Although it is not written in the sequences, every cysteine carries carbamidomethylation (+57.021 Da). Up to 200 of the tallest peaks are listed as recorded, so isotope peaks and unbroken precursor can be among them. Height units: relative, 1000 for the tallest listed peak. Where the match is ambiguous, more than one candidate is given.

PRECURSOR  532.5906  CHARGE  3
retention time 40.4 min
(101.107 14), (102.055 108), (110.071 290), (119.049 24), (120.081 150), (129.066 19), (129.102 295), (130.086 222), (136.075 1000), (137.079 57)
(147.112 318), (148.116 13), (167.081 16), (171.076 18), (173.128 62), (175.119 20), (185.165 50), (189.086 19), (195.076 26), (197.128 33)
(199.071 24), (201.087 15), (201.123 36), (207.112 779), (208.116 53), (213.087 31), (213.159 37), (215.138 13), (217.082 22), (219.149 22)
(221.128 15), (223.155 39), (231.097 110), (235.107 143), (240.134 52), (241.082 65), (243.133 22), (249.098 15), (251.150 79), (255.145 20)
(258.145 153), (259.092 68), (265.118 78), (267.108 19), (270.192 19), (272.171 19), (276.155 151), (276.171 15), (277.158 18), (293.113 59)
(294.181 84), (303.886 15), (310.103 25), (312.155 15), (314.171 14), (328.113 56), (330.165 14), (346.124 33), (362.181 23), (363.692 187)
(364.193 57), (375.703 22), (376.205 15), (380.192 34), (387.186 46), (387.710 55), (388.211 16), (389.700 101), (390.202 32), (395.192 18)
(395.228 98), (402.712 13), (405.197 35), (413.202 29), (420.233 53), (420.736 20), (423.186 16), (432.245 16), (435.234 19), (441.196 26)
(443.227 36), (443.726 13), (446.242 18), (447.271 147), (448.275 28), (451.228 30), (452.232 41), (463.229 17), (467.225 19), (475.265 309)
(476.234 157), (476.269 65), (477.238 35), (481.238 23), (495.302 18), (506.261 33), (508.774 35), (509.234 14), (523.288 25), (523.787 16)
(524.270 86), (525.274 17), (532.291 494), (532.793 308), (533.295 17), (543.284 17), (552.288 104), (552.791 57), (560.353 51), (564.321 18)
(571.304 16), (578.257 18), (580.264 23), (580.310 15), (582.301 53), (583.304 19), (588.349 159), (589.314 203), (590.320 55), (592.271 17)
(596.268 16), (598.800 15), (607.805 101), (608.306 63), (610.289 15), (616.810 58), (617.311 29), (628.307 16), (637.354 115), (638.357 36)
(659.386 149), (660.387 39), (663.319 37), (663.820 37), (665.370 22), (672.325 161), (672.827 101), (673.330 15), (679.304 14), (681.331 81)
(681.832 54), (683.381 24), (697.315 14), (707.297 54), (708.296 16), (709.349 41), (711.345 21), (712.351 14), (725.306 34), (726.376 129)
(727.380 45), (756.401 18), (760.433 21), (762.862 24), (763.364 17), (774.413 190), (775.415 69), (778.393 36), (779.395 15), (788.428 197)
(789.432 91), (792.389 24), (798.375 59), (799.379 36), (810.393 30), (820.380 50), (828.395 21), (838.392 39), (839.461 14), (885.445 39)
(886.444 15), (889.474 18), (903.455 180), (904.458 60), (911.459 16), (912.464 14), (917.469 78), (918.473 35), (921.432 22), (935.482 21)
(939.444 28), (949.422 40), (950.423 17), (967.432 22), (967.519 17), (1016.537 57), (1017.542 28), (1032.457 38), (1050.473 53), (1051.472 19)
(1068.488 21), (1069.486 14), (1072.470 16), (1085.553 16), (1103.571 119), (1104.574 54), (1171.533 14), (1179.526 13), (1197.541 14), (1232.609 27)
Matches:
  AYEESLEHLETFK: confident
Modified residues: none | Calculated mass: 1594.7515 Da | Mass error: -1.0 ppm | Matched intensity: 55% | Specificity: one end was not made by the enzyme
What each peak is:
101.107,Imm-K
102.055,Imm-E
110.071,Imm-H
120.081,Imm-F
129.102,y1-H2O
130.086,y1-NH3
136.075,Imm-Y
137.079,Imm-Y+i
147.112,y1
148.116,y1+i
173.128,int SL-CO
189.086,int ES-CO
199.071,int ES-H2O
201.123,int SL
207.112,a2
208.116,a2+i
213.087,int ET-H2O
215.138,int LE-CO
217.082,int ES
223.155,int HL-CO
231.097,int ET
235.107,b2
241.082,int EE-H2O
243.133,int LE
249.098,int EH-H2O
251.150,int HL
259.092,int EE
265.118,int YE-CO
267.108,int EH
276.171,y2-H2O
293.113,int YE
294.181,y2
312.155,int ESL-H2O
328.113,int EES-H2O
330.165,int ESL
346.124,int EES
362.181,int LEH-H2O
380.192,int LEH
387.710,y6²⁺
388.211,y6²⁺+i
395.228,y3
443.227,y7-H2O²⁺
443.726,y7-H2O²⁺+i
452.232,y7²⁺
467.225,int SLEH
481.238,int HLET
506.261,y4-H2O
508.774,y8²⁺
509.234,int EHLE
524.270,y4
525.274,y4+i
543.284,y9-H2O²⁺
552.288,y9²⁺
552.791,y9²⁺+i
592.271,b10-H2O²⁺
607.805,y10-H2O²⁺
608.306,y10-H2O²⁺+i
616.810,y10²⁺
617.311,y10²⁺+i
637.354,y5
638.357,y5+i
672.325,y11-H2O²⁺
672.827,y11-H2O²⁺+i
673.330,y11-H2O²⁺+2i
681.331,y11²⁺
681.832,y11²⁺+i
756.401,y6-H2O
762.862,y12²⁺
763.364,y12²⁺+i
774.413,y6
775.415,y6+i
885.445,y7-H2O
886.444,y7-H2O+i
903.455,y7
904.458,y7+i
1016.537,y8
1017.542,y8+i
1085.553,y9-H2O
1103.571,y9
1104.574,y9+i
1232.609,y10

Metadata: Sample source (organism): Homo sapiens. The digestion used trypsin. Run on Q Exactive, fragmented with HCD.